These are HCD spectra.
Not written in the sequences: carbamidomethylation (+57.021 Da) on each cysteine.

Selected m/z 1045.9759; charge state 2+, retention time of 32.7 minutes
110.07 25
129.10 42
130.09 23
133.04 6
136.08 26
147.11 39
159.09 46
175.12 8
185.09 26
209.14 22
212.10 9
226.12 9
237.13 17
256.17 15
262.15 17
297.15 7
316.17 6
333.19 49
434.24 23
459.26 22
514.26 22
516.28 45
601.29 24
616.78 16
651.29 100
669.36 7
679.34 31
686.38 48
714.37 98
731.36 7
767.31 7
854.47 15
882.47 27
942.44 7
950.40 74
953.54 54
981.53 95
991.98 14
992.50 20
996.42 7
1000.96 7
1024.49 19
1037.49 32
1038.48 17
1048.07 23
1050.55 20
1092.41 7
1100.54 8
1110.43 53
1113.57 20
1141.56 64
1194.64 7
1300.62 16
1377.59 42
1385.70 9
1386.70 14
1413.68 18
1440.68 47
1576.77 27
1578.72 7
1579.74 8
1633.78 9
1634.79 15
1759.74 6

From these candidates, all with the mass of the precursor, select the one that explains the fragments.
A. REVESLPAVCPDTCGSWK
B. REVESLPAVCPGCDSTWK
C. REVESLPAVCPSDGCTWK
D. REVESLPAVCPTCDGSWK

C (REVESLPAVCPSDGCTWK).

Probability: 0.90
What each peak is: 129.10 y1-H2O; 130.09 y1-NH3; 133.04 imm(C(cam)); 147.11 y1; 159.09 imm(W); 185.09 int. PS; 316.17 y2-NH3; 333.19 y2; 434.24 y3; 514.26 b4; 601.29 b5; 651.29 y5; 686.38 a6; 714.37 b6; 854.47 a8; 882.47 b8; 950.40 y8; 953.54 a9; 981.53 b9; 1092.41 y9-H2O; 1110.43 y9; 1113.57 a10; 1141.56 b10; 1377.59 y12; 1440.68 b13